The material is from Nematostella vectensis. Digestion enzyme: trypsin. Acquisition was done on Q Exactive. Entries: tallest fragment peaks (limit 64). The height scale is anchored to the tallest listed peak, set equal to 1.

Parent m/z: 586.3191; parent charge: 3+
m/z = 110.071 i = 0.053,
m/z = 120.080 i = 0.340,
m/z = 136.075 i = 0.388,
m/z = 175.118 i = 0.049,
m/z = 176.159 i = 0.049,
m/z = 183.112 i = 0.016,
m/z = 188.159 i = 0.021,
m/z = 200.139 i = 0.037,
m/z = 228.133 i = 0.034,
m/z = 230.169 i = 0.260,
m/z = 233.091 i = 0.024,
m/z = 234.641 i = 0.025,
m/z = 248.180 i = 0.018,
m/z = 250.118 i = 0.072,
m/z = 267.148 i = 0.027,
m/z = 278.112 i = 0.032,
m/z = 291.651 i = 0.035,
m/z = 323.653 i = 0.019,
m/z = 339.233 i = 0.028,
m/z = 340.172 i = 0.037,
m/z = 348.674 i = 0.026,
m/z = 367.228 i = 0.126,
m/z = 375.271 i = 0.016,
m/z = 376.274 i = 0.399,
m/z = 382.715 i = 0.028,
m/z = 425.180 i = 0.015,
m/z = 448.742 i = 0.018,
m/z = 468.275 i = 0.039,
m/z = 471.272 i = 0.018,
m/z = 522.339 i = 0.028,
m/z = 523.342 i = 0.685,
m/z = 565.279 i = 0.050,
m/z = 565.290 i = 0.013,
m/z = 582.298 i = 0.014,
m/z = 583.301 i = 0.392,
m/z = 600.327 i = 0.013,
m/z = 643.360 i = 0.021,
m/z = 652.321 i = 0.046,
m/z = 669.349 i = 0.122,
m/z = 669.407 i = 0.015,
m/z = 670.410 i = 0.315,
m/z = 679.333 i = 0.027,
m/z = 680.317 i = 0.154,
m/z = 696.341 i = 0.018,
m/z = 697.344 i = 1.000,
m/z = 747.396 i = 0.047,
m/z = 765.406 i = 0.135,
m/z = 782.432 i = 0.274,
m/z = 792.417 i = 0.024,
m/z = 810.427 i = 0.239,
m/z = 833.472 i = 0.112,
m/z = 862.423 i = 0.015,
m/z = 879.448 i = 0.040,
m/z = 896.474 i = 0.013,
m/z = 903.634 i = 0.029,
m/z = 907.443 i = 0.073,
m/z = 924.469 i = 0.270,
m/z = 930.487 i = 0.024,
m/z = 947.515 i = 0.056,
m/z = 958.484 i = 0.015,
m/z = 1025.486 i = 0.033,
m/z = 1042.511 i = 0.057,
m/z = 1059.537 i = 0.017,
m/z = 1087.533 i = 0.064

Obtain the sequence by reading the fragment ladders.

The uncharged mass of the precursor at m/z 586.3191 (3+) is 1755.935 Da.

y series, reading in from the C-terminus, initial value water plus a proton (19.018):
y1 376.274: +357.256 = K(+229.16)
y2 523.342: +147.068 = F
y3 670.410: +147.068 = F
y4 833.472: +163.062 = Y
y5 947.515: +114.043 = N
Subtract the last y ion from the whole peptide (MH+): 809.43 = a stretch of undetermined residues

The b ions, taken from the N-terminus, build up from a proton (1.007):
b1 367.228: +366.221 = H with the terminal +229.16
b2 468.275: +101.047 = T
b3 583.301: +115.026 = D
b4 697.344: +114.043 = N
b5 810.427: +113.083 = L/I
b6 924.469: +114.042 = N
b7 1087.533: +163.064 = Y
Delta (MH+ - H2O - last b): 651.40 = a stretch of undetermined residues

The assignment is [+229.1629]-HTDNINYFFK[+229.1629], and calculation gives its mass as 1755.935 Da. The ladders do not distinguish L from I.

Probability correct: 99%
Peak identities:
imm(H): 110.071
imm(F): 120.080
imm(Y): 136.075
NI-CO internal: 200.139
NI internal: 228.133
tag ion: 230.169
b2^2: 234.641
NY-CO internal: 250.118
NY internal: 278.112
a1: 339.233
b4-H2O^2: 340.172
b1: 367.228
y1: 376.274
NYF internal: 425.180
b2: 468.275
y2: 523.342
b3-H2O: 565.290
b3: 583.301
a4: 669.349
y3: 670.410
b4-H2O: 679.333
b4-NH3: 680.317
b4: 697.344
a5: 782.432
b5-H2O: 792.417
b5: 810.427
y4: 833.472
a6: 896.474
b6-NH3: 907.443
b6: 924.469
y5-NH3: 930.487
y5: 947.515
a7: 1059.537
b7: 1087.533